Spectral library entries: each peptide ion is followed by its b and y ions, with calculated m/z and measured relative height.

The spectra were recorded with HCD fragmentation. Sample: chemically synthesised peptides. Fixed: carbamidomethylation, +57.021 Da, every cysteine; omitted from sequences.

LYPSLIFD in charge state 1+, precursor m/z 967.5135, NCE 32
277.155 619 b2
281.113 569 y2
374.207 60 b3
394.197 120 y3
461.239 340 b4
507.281 80 y4
574.324 769 b5
687.408 380 b6
691.366 999 y6
854.429 100 y7

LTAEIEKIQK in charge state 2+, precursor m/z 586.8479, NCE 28
147.113 200 y1
215.139 380 b2
275.171 80 y2
379.742 50 y6++
388.255 100 y3
415.219 190 b4
444.263 50 y7++
479.782 709 y8++
516.350 170 y4
528.303 60 b5
530.306 719 y9++
645.393 370 y5
657.345 40 b6
758.477 430 y6
785.440 80 b7
887.520 410 y7
898.524 150 b8
958.557 999 y8
1026.583 90 b9
1059.604 270 y9

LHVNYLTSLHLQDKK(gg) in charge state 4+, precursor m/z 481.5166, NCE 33
251.150 589 b2
261.156 260 y1
314.166 10 b5++
350.219 220 b3
389.251 120 y2
441.743 480 y6++
464.262 519 b4
498.285 120 y7++
504.278 170 y3
541.801 250 y8++
592.325 979 y9++
627.325 999 b5
632.336 190 y4
648.867 90 y10++
710.391 20 b12++
740.409 50 b6
745.420 330 y5
882.479 180 y6
995.563 30 y7

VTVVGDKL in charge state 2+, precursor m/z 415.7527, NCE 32
132.102 230 y1
201.123 699 b2
260.197 529 y2
300.192 70 b3
375.224 160 y3
432.245 809 y4
531.314 999 y5
571.309 50 b6
630.382 639 y6
731.430 410 y7

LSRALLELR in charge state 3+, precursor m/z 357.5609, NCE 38
175.119 999 y1
179.116 10 b3++
201.123 30 b2
214.634 10 b4++
271.176 230 b5++
288.203 799 y2
357.224 450 b3
417.246 729 y3
428.262 579 b4
435.780 60 y7++
479.296 629 y8++
530.330 460 y4
541.346 509 b5
643.414 200 y5
654.430 30 b6
714.451 310 y6
783.472 40 b7

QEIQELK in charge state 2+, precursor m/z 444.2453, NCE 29
147.113 999 y1
258.108 230 b2
260.197 719 y2
371.193 110 b3
380.216 90 y6++
389.239 240 y3
517.298 529 y4
741.378 70 b6
759.425 170 y6

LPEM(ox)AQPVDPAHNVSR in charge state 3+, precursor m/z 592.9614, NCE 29
175.119 30 y1
211.144 60 b2
306.664 290 y5++
340.187 20 b3
342.183 60 y6++
361.219 10 y3
390.709 999 y7++
448.223 110 y8++
475.262 150 y4
487.222 60 b4
546.283 410 y10++
558.259 50 b5
612.321 200 y5
645.831 70 y12++
683.358 90 y6
686.318 340 b6
719.349 70 y13++
780.411 400 y7
783.870 70 y14++
832.396 60 y15++
895.438 190 y8
997.466 180 b9
1091.559 120 y10

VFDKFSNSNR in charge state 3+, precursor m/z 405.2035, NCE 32
175.119 110 y1
247.144 20 b2
289.162 30 y2
376.194 130 y3
426.720 250 y7++
484.233 150 y8++
490.237 210 y4
520.246 40 b9++
557.767 110 y9++
577.269 759 y5
724.337 999 y6
852.432 110 y7
967.459 50 y8